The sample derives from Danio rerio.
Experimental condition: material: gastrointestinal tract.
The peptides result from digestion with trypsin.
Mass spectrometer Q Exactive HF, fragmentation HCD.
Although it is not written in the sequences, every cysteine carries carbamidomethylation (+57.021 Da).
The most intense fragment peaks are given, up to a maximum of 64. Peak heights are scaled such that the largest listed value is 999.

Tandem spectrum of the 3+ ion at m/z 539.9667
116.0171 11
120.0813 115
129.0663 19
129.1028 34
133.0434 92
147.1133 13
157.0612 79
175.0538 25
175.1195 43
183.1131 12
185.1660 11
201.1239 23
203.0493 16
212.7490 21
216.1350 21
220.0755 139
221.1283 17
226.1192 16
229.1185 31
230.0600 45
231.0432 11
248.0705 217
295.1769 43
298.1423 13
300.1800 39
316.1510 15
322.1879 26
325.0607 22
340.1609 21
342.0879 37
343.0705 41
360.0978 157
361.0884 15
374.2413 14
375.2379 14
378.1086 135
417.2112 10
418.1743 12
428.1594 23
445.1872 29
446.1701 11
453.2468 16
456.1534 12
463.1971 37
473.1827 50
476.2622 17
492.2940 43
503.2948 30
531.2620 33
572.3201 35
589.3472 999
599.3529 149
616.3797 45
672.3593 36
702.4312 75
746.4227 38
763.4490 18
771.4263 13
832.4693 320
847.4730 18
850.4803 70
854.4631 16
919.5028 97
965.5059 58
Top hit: IKDTVDVTFPQNIK
Certainty: very likely, 90%
Molecular formula: C73H120N18O23; Theoretical neutral mass: 1616.8774 Da; Intensity explained: 12%; Backbone bonds with an ion: 6 of 13; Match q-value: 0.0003; From protein: Fibrinogen beta chain (fgb, Q6NYE1); Taxon: Danio rerio; Measured neutral mass: 1616.878 Da
Labelled peaks:
ion	m/z
Imm-F	120.08
y1-H2O	129.10
y1	147.11
y5(2+)	300.18
y3	374.24
y5	599.35
b6	672.36
y6	746.42
b7	771.43
y7	847.47
b8-H2O	854.46